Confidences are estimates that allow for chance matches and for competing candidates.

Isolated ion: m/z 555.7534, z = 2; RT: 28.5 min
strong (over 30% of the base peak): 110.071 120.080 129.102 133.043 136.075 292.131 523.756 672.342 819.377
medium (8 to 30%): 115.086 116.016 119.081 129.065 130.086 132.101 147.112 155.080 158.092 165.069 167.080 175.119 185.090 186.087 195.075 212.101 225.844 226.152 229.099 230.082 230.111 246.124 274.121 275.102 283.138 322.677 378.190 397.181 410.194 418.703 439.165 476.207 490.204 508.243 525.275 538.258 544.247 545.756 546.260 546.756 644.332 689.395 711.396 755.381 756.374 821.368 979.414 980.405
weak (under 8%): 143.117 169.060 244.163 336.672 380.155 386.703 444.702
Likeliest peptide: KPGQNFM(ox)C(cam)L
Match confidence: very high
Mods: oxidation on M7 and carbamidomethylation on C8
Formula: C47H75N13O14S2
Theoretical neutral mass: 1109.4998 Da
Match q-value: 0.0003
Protein match: AT-rich interactive domain-containing protein 2 (ARID2, Q68CP9)
Residues: 1627-1635
Taxon: Homo sapiens
Observed mass: 1109.492 Da
Order taken from the database: K1-P2, G3-N5
Explained peaks: 120.080 -> imm(F); 292.131 -> y2; 133.043 -> imm(C(cam)); 819.377 -> b7; 672.342 -> b6; 523.756 -> precursor-CH4SO++; 755.381 -> b7-CH4SO; 525.275 -> b5; 226.152 -> b2; 490.204 -> b8++; 274.121 -> y2-H2O; 283.138 -> internal PGQ; 132.101 -> y1; 410.194 -> b7++; 397.181 -> internal PGQN; 439.165 -> y3; 546.756 -> precursor-H2O++; 979.414 -> b8; 508.243 -> b5-NH3; 544.247 -> internal PGQNF; 336.672 -> b6++

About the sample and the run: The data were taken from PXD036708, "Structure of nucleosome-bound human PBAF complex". Source organism: Homo sapiens. Sample details: strain: Expi293F; material: purified recombinant PBAF complex bound to acetylated nucleosome; treatment: DSS cross-linking with ADP-BeF3. The proteins were cleaved with trypsin. How were the spectra acquired? On Q Exactive, using HCD.